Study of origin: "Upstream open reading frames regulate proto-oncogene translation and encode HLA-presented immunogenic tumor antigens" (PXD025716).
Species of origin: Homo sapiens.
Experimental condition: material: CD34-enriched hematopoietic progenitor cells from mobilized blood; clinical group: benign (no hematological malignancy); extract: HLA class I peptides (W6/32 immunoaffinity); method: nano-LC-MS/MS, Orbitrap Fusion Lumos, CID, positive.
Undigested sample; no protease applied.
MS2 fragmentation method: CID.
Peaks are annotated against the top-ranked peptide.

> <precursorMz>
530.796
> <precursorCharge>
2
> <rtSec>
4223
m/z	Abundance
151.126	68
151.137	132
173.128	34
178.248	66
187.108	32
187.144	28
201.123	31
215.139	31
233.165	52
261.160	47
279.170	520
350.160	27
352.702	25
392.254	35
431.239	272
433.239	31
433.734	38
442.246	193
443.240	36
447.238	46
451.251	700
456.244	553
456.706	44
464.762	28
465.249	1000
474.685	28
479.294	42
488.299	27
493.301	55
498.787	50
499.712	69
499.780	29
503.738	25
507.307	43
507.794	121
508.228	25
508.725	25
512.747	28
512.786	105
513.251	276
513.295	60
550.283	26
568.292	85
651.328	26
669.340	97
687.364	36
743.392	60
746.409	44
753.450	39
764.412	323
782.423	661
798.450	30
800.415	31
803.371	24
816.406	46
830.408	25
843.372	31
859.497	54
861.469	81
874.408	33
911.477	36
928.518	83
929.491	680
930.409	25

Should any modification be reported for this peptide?
No, there is none to report.

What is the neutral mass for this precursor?
Applying (m/z − 1.00728) × 2 yields 1059.577 Da.

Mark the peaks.
mz,ion
279.170,y2
392.254,y3
493.301,y4
568.292,b5
669.340,b6
782.423,b7
929.491,b8
465.249,b8^2
261.160,y2-18
798.450,y7-18
550.283,b5-18
651.328,b6-18
764.412,b7-18
911.477,b8-18
456.244,b8-18^2
173.128,internal VT-28
187.108,internal SV
187.144,internal TL-28
201.123,internal VT
215.139,internal TL

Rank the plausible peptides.
#1 MLHSVTLFL (99%)